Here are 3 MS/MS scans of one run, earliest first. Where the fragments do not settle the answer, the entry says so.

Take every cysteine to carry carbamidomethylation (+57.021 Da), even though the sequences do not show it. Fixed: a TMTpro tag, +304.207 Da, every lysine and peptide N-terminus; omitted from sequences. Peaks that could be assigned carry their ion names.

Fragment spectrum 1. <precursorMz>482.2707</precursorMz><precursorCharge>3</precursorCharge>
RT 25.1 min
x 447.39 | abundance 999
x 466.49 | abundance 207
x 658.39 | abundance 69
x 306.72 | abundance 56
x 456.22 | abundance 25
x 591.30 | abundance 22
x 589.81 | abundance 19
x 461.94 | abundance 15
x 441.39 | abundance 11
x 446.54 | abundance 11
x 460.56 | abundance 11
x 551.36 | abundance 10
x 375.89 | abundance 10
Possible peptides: unassigned

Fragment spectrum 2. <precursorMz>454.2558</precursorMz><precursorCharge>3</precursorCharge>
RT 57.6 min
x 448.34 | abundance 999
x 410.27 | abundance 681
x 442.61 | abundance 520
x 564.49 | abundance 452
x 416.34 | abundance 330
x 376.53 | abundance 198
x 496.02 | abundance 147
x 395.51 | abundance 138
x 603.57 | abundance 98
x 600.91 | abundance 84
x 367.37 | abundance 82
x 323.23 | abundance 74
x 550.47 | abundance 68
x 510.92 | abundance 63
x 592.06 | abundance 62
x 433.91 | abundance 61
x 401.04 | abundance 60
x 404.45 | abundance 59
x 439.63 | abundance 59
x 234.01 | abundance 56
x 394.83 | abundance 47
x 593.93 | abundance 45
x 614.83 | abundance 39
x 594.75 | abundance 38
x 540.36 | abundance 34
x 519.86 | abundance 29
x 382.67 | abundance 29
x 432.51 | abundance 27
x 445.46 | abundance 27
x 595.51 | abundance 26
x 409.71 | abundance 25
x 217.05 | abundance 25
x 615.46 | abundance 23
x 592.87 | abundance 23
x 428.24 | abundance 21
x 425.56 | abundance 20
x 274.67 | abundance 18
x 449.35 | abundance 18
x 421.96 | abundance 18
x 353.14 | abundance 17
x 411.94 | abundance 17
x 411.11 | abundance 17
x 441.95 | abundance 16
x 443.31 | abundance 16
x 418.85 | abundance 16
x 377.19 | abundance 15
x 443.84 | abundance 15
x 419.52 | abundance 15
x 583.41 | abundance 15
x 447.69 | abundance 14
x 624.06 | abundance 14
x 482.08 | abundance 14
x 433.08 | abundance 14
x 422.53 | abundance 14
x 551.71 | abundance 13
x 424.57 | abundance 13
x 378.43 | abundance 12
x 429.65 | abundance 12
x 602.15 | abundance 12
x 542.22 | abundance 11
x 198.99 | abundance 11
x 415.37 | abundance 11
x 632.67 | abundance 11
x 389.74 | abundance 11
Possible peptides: no confident match

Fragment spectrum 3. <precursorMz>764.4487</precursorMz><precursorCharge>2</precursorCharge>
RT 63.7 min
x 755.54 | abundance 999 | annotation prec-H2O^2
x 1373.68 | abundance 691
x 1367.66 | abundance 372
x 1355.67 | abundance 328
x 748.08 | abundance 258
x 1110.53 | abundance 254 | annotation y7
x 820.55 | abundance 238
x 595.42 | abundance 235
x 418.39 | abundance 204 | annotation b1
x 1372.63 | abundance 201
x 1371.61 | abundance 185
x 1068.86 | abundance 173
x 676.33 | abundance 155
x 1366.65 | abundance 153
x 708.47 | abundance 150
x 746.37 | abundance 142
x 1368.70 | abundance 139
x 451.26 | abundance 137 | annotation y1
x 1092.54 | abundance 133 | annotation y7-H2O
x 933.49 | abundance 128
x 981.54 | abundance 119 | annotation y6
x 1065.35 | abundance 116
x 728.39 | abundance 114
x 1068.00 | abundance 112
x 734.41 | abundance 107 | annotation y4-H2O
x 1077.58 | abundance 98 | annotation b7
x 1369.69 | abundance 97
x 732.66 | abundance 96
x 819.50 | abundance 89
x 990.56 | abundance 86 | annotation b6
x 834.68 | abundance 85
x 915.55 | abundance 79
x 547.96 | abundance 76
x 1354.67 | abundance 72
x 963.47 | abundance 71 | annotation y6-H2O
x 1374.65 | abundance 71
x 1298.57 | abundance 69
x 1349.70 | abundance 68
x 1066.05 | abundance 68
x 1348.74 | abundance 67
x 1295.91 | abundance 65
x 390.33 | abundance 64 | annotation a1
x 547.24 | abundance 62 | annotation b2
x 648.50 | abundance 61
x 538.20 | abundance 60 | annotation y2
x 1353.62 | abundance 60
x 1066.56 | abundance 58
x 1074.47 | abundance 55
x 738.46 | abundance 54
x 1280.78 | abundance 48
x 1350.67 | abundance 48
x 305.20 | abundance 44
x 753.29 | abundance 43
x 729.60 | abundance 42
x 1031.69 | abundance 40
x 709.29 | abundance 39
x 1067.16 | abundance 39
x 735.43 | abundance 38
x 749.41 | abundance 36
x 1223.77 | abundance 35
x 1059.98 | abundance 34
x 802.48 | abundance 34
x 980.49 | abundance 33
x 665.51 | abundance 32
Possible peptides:
  LENDTISK (very low, 30%)

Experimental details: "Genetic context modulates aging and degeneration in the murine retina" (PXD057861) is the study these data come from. Material from Mus musculus was analysed. Sample details: material: retina; mixed conditions: nine mouse strains at 4, 12 and 18 months, both sexes, plus pooled carrier channel. Proteins were cut into peptides with trypsin. How were the spectra acquired? On Orbitrap Eclipse, using CID. Low-resolution MS/MS; allow 0.5 m/z on fragment masses.